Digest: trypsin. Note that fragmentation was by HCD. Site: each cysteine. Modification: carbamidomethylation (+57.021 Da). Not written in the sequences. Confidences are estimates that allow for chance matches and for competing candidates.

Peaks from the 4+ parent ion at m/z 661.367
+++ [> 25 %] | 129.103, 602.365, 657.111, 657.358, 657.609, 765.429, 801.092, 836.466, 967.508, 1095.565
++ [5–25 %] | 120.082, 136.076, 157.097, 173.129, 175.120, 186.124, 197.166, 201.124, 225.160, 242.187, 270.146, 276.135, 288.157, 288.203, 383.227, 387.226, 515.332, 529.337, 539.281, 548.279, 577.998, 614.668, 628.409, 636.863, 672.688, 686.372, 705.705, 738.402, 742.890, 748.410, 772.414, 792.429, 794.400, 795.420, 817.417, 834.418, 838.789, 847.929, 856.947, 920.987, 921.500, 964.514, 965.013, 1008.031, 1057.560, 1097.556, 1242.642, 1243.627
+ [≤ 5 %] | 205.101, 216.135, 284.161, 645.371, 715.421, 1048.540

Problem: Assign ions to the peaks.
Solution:
Imm-F 120.082
Imm-Y 136.076
IS-CO internal 173.129
y1 175.120
IS internal 201.124
SK internal 216.135
b2-NH3 225.160
b2 242.187
STV-H2O internal 270.146
FQ internal 276.135
STV internal 288.157
y2 288.203
STVV internal 387.226
y4 515.332
b5 529.337
y9-H2O++ 539.281
y9++ 548.279
y5 602.365
b6 628.409
b12++ 636.863
prec-NH3++++ 657.111
prec-NH3++++ iso1 657.358
prec-NH3++++ iso2 657.609
y19+++ 738.402
y12++ 742.890
y6-NH3 748.410
y6 765.429
y13++ 792.429
y21+++ 801.092
y7 836.466
y22+++ 838.789
y14++ 856.947
y15++ 920.987
y16++ 964.514
y16++ iso1 965.013
y8 967.508
y17++ 1008.031
y18++ 1057.560
y9 1095.565
y10 1242.642

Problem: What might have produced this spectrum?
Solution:
1. KISTVVSSKEVNKFQMAYSNLLR (very high, 99%)

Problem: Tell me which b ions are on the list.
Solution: b2, b5, b6 and b12.

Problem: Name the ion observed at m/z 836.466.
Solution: The ion observed at m/z 836.466 is y7. It represents the last 7 residues (AYSNLLR), charge 1+.

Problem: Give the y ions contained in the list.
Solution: y1, y2, y4, y5, y6, y7, y8, y9, y10, y12, y13, y14, y15, y16, y17, y18, y19, y21 and y22.